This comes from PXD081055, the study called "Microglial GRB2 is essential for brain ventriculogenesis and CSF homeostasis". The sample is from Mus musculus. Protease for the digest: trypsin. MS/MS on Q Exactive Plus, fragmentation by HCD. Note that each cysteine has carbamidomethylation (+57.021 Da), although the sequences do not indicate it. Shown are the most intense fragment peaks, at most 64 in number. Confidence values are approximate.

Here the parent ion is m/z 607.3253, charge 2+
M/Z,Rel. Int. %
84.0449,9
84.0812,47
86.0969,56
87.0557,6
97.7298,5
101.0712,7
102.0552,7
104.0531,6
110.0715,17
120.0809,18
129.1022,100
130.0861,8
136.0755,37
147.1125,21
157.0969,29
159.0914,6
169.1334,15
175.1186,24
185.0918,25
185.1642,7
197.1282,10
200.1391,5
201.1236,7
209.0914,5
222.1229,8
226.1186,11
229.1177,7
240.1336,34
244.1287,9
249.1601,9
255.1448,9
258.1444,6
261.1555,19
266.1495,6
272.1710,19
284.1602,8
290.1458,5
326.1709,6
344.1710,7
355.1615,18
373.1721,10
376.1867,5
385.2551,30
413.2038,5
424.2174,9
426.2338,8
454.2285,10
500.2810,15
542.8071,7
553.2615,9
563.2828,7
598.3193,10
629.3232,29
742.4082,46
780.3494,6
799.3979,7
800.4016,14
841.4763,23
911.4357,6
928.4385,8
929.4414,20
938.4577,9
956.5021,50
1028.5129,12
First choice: EKDVLEDIPR, 99%
Mods: none
Elemental formula: C52H88N14O19
Calculated mass: 1212.6350 Da
Cleavages seen: 9 of 9
Taxon: Mus musculus
Neutral mass: 1212.636 Da
Residues whose order the peaks leave open: none
Fragment annotation: 84.0449 is imm(E-H2O) | 84.0812 is imm(K-NH3) | 86.0969 is imm(L/I) | 102.0552 is a1+ | 175.1186 is y1+ | 201.1236 is int DI-CO | 229.1177 is int DI | 240.1336 is b2-H2O+ | 244.1287 is int KD | 255.1448 is y2-NH3+ | 258.1444 is b2+ | 272.1710 is y2+ | 284.1602 is b5-H2O++ | 326.1709 is int DIP | 355.1615 is b3-H2O+ | 373.1721 is b3+ | 385.2551 is y3+ | 454.2285 is b4-H2O+ | 500.2810 is y4+ | 542.8071 is y9++ | 598.3193 is parent-H2O++ | 629.3232 is y5+ | 742.4082 is y6+ | 841.4763 is y7+ | 956.5021 is y8+
Probable co-eluting peptide: SPVEFVEYNK, 2+, precursor 606.30. Ions: 147.1125 is y1+ | 185.0918 is b2+ | 261.1555 is y2+ | 413.2038 is b4+ | 424.2174 is y3+ | 553.2615 is y4+ | 799.3979 is y6+ | 928.4385 is y7+